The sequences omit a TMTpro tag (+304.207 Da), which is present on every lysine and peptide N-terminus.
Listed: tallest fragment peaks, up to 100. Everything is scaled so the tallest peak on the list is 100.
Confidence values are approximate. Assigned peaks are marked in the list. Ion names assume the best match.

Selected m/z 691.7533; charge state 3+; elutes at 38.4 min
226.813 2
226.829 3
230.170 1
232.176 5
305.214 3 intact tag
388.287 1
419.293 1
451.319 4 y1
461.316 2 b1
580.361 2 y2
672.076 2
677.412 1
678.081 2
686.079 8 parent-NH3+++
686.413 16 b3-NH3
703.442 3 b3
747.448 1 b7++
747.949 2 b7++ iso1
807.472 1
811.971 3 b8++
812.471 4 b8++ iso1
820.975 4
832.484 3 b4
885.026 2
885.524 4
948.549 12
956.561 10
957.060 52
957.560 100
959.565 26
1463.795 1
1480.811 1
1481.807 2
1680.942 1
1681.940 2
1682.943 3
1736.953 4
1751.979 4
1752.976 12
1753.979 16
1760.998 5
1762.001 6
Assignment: RIEETQKEK
How sure: 90%
Molecular formula: C72[13C]21H160N18[15N]6O27 | Monoisotopic mass: 2072.2411 Da | Bond coverage: 5 of 8 | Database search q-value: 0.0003 | Order taken from the database: I2-E3, T5-K7

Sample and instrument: Digested with trypsin. The experiment used Orbitrap Fusion Lumos as its mass spectrometer.